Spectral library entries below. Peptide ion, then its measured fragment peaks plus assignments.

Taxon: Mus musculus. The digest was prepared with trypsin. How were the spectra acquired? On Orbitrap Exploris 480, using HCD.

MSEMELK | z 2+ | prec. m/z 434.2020
-----
110.071 = 4
120.081 = 8
129.066 = 1
129.102 = 14 [y1-H2O]
130.086 = 6 [y1-NH3]
136.076 = 13
143.081 = 2
146.064 = 13
147.113 = 13 [y1]
155.081 = 1
157.134 = 1
158.092 = 1
169.134 = 1
171.076 = 2
173.128 = 2
175.070 = 1
175.119 = 7
183.150 = 2
185.165 = 6
189.087 = 2 [int(SE-CO)]
191.085 = 17 [a2]
199.071 = 2 [int(SE-H2O)]
201.069 = 3 [b2-H2O]
201.124 = 2
203.066 = 1
203.122 = 1
207.113 = 3
211.144 = 2
213.160 = 2
215.139 = 1 [int(EL-CO)]
217.082 = 6 [int(SE)]
219.080 = 8 [b2]
223.108 = 8
233.096 = 1 [int(EM-CO)]
234.146 = 1
242.187 = 3 [y2-H2O]
243.079 = 1 [int(EM-H2O)]
243.134 = 1 [int(EL)]
249.160 = 4
251.103 = 1
260.197 = 21 [y2]
261.091 = 8 [int(EM)]
272.170 = 2
288.202 = 2
330.113 = 3 [b3-H2O]
348.122 = 7 [b3]
351.164 = 2
359.673 = 1 [y6-H2O(2+)]
371.230 = 5 [y3-H2O]
372.123 = 2 [int(EME-H2O)]
374.174 = 3 [int(MEL)]
377.714 = 3
387.271 = 2
389.241 = 5 [y3]
390.133 = 5 [int(EME)]
391.197 = 1
410.202 = 2
419.243 = 2
421.256 = 2
425.212 = 1
425.710 = 2
430.242 = 1
449.173 = 2
459.151 = 3
477.164 = 14 [int(SEME)]
516.314 = 2
520.279 = 17 [y4]
526.260 = 1
544.284 = 3
554.308 = 1
555.264 = 3
562.253 = 2
572.241 = 1
590.247 = 3
590.333 = 1
591.329 = 1
617.361 = 7
619.314 = 2
631.310 = 5 [y5-H2O]
632.325 = 2
637.329 = 2
639.310 = 2
649.323 = 23 [y5]
653.327 = 4
654.329 = 9
657.364 = 2
664.374 = 2
682.323 = 2
688.351 = 1
712.335 = 1
718.344 = 6 [y6-H2O]
730.366 = 1
736.355 = 100 [y6]
746.341 = 5
753.385 = 5
754.425 = 3
769.362 = 5
772.377 = 1
-----
Confidence: 99%

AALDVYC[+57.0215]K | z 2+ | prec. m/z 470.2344
-----
110.071 = 16
115.087 = 79 [a2]
115.097 = 5
116.070 = 3
120.081 = 22
129.066 = 7
129.102 = 41 [y1-H2O]
130.065 = 4
130.086 = 13 [y1-NH3]
133.043 = 17 [immonium C(cam)]
136.076 = 18 [immonium Y]
141.065 = 3
143.082 = 62 [b2]
143.118 = 4
147.077 = 15
147.113 = 34 [y1]
157.133 = 17 [int(AL-CO)]
159.076 = 4
159.092 = 6
169.134 = 5
171.113 = 10
175.071 = 6
175.119 = 10
181.097 = 8
183.113 = 4
185.129 = 10 [int(AL)]
187.107 = 5 [int(DV-CO)]
187.144 = 4
197.130 = 4
199.108 = 7
201.124 = 11 [int(LD-CO)]
211.145 = 5
215.104 = 4 [int(DV)]
215.138 = 8
224.902 = 4
229.118 = 17 [int(LD)]
230.125 = 4
237.135 = 11
241.082 = 5
244.165 = 16
256.166 = 9 [b3]
257.165 = 4
289.131 = 5 [y2-H2O]
300.155 = 4 [int(ALD)]
306.157 = 5
307.143 = 51 [y2]
324.102 = 11 [int(YC[+57.0215])]
324.166 = 7
325.191 = 4
328.187 = 9 [int(LDV)]
357.179 = 5
371.191 = 7 [b4]
378.164 = 5 [int(DVY)]
383.208 = 4
390.218 = 8
398.752 = 28
399.194 = 7 [y6(2+)]
426.203 = 6 [y7-NH3(2+)]
460.731 = 4
461.737 = 5
468.246 = 5
497.731 = 5
503.299 = 6
569.276 = 48 [y4]
573.278 = 4
579.284 = 5
604.347 = 14
641.323 = 4
681.333 = 5
682.328 = 6
684.302 = 100 [y5]
698.359 = 9
714.360 = 5
741.335 = 19
764.383 = 12
777.399 = 4
797.387 = 75 [y6]
805.868 = 5
811.432 = 4
851.391 = 5 [y7-NH3]
868.419 = 16 [y7]
-----
Confidence: 99%

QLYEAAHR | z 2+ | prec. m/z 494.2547
-----
110.071 = 18 [immonium H]
115.086 = 3 [int(AA-CO)]
120.081 = 3
129.066 = 4
129.102 = 35
129.113 = 3 [immonium R]
130.086 = 6
136.076 = 62 [immonium Y]
141.065 = 3
143.082 = 2 [int(AA)]
147.113 = 12
157.134 = 12
169.097 = 3
169.134 = 5
175.119 = 31 [y1]
183.151 = 4
185.128 = 3
196.145 = 22
197.129 = 23
199.109 = 3
199.181 = 6
203.067 = 5
214.155 = 35 [a2]
224.140 = 18 [b2-H2O]
225.123 = 4 [b2-NH3]
227.103 = 6
227.629 = 2 [y4(2+)]
228.134 = 3
240.134 = 9
242.150 = 13 [b2]
244.132 = 2
244.165 = 5
249.159 = 4
265.121 = 3 [int(YE-CO)]
278.114 = 2
283.146 = 5 [y5-H2O(2+)]
284.174 = 3
288.202 = 3
292.149 = 2 [y5(2+)]
293.114 = 10 [int(YE)]
312.179 = 12 [y2]
344.665 = 3
355.674 = 4
360.190 = 3
369.183 = 2
373.683 = 10 [y6(2+)]
377.198 = 2
380.683 = 5
383.214 = 23 [y3]
388.189 = 6 [b3-NH3]
405.212 = 4 [b3]
408.189 = 2
412.228 = 2
425.653 = 3
429.708 = 4
436.252 = 4
443.738 = 3
444.239 = 15
445.248 = 3
454.254 = 44 [y4]
461.259 = 3
471.756 = 2
476.232 = 4
476.740 = 7
478.773 = 3
481.261 = 10
483.752 = 3
484.758 = 7
485.250 = 96 [precursor-H2O(2+)]
501.311 = 2
504.286 = 3
517.234 = 6 [b4-NH3]
518.267 = 6
525.305 = 5
532.291 = 3
565.289 = 5 [y5-H2O]
566.274 = 3 [y5-NH3]
583.296 = 49 [y5]
587.283 = 4 [b5-H2O]
588.279 = 4
603.342 = 3
633.317 = 5
646.326 = 3
647.328 = 5
689.334 = 3
696.357 = 6
718.356 = 2
728.351 = 3 [y6-H2O]
729.339 = 5 [y6-NH3]
732.387 = 10
746.360 = 100 [y6]
748.352 = 4
751.418 = 4
759.367 = 3
777.636 = 3
803.399 = 5
813.409 = 3
841.427 = 4 [y7-H2O]
859.439 = 13 [y7]
964.500 = 3
-----
Confidence: 99%

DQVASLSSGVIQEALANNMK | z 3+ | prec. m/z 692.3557
-----
110.071 = 4
120.081 = 18
129.066 = 4
129.102 = 8 [y1-H2O]
130.086 = 4 [y1-NH3]
131.118 = 3
133.061 = 26
136.076 = 4
147.113 = 11 [y1]
157.134 = 7 [int(AL-CO)]
159.092 = 3
173.128 = 5 [int(SL-CO)]
175.119 = 3
185.129 = 6 [int(AL)]
201.125 = 3 [int(SL)]
216.098 = 6 [a2]
226.083 = 5 [b2-H2O]
227.066 = 11 [b2-NH3]
229.095 = 3 [int(NN)]
230.113 = 3 [int(QE-CO)]
242.150 = 16 [int(IQ)]
244.093 = 100 [b2]
244.124 = 4
254.149 = 3
258.109 = 8 [int(QE)]
258.143 = 3 [int(VAS)]
278.153 = 5 [y2]
303.167 = 5
327.165 = 3
329.146 = 6 [int(QEA)]
331.162 = 5 [int(SSGV)]
343.161 = 37 [b3]
371.193 = 5 [int(IQE)]
375.171 = 3 [y3-NH3]
376.681 = 3
392.197 = 10 [y3]
396.189 = 4 [b4-H2O]
411.208 = 6
414.198 = 22 [b4]
444.247 = 5
483.219 = 6 [b5-H2O]
489.212 = 4 [y4-NH3]
500.749 = 14 [y9-H2O(2+)]
501.240 = 13
506.238 = 25 [y4]
510.259 = 3
513.268 = 6
525.264 = 5
531.274 = 4
560.251 = 5 [y5-NH3]
566.294 = 6 [y10(2+)]
577.277 = 48 [y5]
584.300 = 6
596.302 = 13 [b6-H2O]
602.319 = 5
614.317 = 8 [b6]
626.349 = 4
673.339 = 5 [y6-NH3]
683.347 = 6
688.378 = 4
690.361 = 38 [y6]
690.503 = 3
701.355 = 11
724.348 = 6
744.369 = 5 [y7-NH3]
752.359 = 3
761.397 = 48 [y7]
772.399 = 3
809.376 = 5
821.406 = 17
825.449 = 3
827.392 = 17 [b9-H2O]
828.382 = 8 [b9-NH3]
845.403 = 10 [b9]
872.407 = 7
873.408 = 9 [y8-NH3]
874.422 = 4
885.471 = 5
890.440 = 49 [y8]
926.463 = 8 [b10-H2O]
944.469 = 15 [b10]
946.938 = 5
947.441 = 7
972.507 = 5
982.466 = 3
983.469 = 4
984.450 = 3
1000.496 = 5 [y9-H2O]
1001.476 = 26 [y9-NH3]
1018.498 = 40 [y9]
1021.495 = 3
1057.563 = 4
1096.543 = 3
1114.552 = 4 [y10-NH3]
1131.583 = 28 [y10]
1287.675 = 6 [y12]
1374.702 = 5 [y13]
1386.649 = 3
1461.735 = 5 [y14]
1462.759 = 4
-----
Confidence: 99%

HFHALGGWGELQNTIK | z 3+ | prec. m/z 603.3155
-----
110.071 = 36 [immonium H]
120.081 = 15 [immonium F]
129.102 = 29 [y1-H2O]
130.054 = 5
130.065 = 14
130.087 = 13 [y1-NH3]
132.082 = 7
136.076 = 31
137.903 = 6
139.154 = 5
141.066 = 10
147.113 = 24 [y1]
158.093 = 9
159.077 = 9 [int(GE-CO)]
159.092 = 87 [immonium W]
169.097 = 8
171.114 = 6 [int(LG)]
175.120 = 19
187.071 = 12 [int(GE)]
201.123 = 20
207.113 = 10
211.600 = 9 [b3(2+)]
217.136 = 6
226.752 = 6
231.062 = 11
234.145 = 8
242.151 = 10 [int(LQ)]
247.118 = 6 [b4(2+)]
283.763 = 6
285.135 = 18 [b2]
289.663 = 11
291.170 = 5
303.179 = 8
303.663 = 6 [b5(2+)]
330.130 = 15
332.172 = 9 [b6(2+)]
360.684 = 18 [b7(2+)]
361.242 = 11 [y3]
384.168 = 10
387.150 = 7
388.270 = 6
404.184 = 15 [b3-H2O]
406.192 = 15
415.220 = 13
422.192 = 16 [b3]
424.222 = 9
439.723 = 30
453.721 = 12 [b8(2+)]
475.287 = 14 [y4]
482.235 = 31 [b9(2+)]
493.229 = 28 [b4]
533.260 = 7
546.759 = 17 [b10(2+)]
554.285 = 8
585.326 = 8 [y5-H2O]
586.322 = 20 [y5-NH3]
597.649 = 7 [precursor-NH3(3+)]
597.987 = 12 [precursor-NH3(3+) M+1]
606.318 = 20 [b5]
618.812 = 65
663.336 = 11 [b6]
664.330 = 6
666.359 = 12
675.354 = 8
692.364 = 9 [a7]
716.437 = 44 [y6]
717.428 = 13
720.355 = 52 [b7]
721.894 = 8
740.870 = 11
778.409 = 9
812.405 = 11
834.389 = 8
845.473 = 18 [y7]
885.490 = 8
902.493 = 100 [y8]
906.437 = 10 [b8]
908.459 = 7
955.441 = 9
956.473 = 8
994.433 = 7
1003.496 = 8
1092.497 = 12 [b10]
1093.524 = 8
1202.620 = 17 [y11]
1205.601 = 7 [b11]
1236.615 = 8
1653.353 = 7
1660.630 = 6
-----
Confidence: 99%